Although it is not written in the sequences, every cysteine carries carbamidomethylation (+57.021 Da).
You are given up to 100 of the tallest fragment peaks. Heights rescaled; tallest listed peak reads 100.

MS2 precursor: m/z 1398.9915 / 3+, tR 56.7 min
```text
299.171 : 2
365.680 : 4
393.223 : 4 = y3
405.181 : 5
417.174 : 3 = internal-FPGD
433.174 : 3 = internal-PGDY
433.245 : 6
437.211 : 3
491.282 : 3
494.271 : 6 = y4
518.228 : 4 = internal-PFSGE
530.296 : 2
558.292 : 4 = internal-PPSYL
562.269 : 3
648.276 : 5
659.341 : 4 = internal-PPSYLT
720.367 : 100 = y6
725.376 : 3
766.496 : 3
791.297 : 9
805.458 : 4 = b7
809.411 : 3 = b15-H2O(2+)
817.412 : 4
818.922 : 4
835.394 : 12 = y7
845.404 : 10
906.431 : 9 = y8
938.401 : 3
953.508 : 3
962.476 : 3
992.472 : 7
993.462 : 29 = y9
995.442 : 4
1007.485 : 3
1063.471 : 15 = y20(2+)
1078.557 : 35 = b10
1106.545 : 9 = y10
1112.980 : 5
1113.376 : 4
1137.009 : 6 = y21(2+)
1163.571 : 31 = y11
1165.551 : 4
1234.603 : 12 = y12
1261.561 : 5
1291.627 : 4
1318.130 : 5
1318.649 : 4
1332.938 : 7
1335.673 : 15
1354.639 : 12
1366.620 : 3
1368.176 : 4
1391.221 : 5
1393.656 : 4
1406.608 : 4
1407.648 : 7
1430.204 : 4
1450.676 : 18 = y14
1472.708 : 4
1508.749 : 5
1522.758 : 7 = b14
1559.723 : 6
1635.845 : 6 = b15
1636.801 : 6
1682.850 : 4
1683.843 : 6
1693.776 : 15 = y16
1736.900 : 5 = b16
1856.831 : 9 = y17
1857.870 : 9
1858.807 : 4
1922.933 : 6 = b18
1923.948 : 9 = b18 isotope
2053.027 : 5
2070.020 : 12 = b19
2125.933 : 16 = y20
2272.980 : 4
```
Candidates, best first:
- VKYLGPFSGEPPSYLTGEFPGDYGWDTAGLSADPETFAR (prob. 0.99)
Calculated monoisotopic mass: 4193.9535 Da | Precursor mass error: -0.2 ppm | Share of listed intensity explained: 62% | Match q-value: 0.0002 | Observed mass: 4193.953 Da | Residues whose order the peaks leave open: V1-F7, S8-E10, P11-Y14, G17-E18, P20-D22, G24-W25, D26-T27, P34-E35, F37-R39

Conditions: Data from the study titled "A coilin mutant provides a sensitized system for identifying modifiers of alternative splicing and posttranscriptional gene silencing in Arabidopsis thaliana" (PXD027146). The specimen is from Arabidopsis thaliana. Conditions of this sample: strain: Col-0; material: seedlings; time: 2 weeks old. The peptides come from proteins digested with trypsin. Acquired on Q Exactive with HCD.